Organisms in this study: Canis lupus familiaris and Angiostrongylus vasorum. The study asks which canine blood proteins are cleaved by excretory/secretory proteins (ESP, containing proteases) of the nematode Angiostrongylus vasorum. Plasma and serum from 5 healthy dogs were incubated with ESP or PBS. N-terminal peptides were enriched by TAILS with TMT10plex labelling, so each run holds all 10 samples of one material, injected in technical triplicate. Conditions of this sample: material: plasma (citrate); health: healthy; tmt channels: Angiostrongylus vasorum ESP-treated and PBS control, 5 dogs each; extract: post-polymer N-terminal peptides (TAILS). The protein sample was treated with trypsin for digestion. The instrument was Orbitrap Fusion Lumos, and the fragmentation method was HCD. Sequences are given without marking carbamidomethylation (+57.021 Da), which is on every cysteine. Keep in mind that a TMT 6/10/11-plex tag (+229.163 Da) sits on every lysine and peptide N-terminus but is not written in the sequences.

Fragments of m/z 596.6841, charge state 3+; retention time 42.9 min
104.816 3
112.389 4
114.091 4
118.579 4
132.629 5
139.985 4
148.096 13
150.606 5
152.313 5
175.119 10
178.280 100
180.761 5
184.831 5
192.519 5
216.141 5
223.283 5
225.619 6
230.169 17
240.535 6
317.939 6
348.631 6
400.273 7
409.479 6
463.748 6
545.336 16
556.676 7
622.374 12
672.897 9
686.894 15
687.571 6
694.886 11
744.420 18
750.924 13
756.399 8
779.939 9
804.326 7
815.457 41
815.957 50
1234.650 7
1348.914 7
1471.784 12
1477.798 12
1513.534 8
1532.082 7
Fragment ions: 175.119 is y1, 756.399 is y7, 694.886 is y11++, 744.420 is y12++, 400.273 is b2, 545.336 is b7++, 622.374 is b9++, 686.894 is b10++, 750.924 is b11++, 230.169 is intact tag
Peptide call: AVKSSTGPGEQLR
Confidence: 99%
Alternatives: none in contention
Modified residues: only the fixed ones
Elemental formula: C71[13C]8H136N20[15N]2O24
Monoisotopic mass: 1787.0307 Da
Error: -0.1 ppm
Precursor neutral mass: 1787.030 Da